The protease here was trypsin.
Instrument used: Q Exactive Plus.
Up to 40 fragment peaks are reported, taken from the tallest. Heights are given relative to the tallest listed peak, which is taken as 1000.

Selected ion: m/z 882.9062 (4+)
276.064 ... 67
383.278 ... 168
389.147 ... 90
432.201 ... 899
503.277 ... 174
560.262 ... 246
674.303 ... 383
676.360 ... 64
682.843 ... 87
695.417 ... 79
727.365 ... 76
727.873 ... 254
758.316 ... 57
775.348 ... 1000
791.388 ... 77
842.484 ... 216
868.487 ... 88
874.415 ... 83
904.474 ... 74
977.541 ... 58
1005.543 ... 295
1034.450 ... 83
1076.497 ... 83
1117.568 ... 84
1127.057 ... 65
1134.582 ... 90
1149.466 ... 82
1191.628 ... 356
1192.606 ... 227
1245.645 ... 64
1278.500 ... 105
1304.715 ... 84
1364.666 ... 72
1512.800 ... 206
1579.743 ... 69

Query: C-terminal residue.
R, arginine.

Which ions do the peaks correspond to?
* 775.348 = y(6)
* 432.201 = y(3)
* 674.303 = y(5)
* 1191.628 = b(10)
* 1005.543 = b(8)
* 560.262 = y(4)
* 842.484 = b(7)
* 503.277 = b(8)^2+
* 383.278 = b(3)
* 1278.500 = y(10)
* 389.147 = int LC(+57.02)D
* 1304.715 = b(11)
* 874.415 = y(7)
* 1034.450 = y(8)
* 1149.466 = y(9)
* 695.417 = b(6)
* 1579.743 = b(13)
* 276.064 = int C(+57.02)D
* 758.316 = y(6)-17

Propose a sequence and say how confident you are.
  LLRPSQFYGELC(+57.02)DLSDKEVEDC(+57.02)VTNQPC(+57.02)R - very high, 99%

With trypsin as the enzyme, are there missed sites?
1 in total, after K17.

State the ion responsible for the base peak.
You are looking at y(6) at m/z 775.348, which corresponds to the last 6 residues (TNQPCR), charge 1+.

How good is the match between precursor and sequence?
Against the calculated m/z of 882.9103, the error is -4.6 ppm.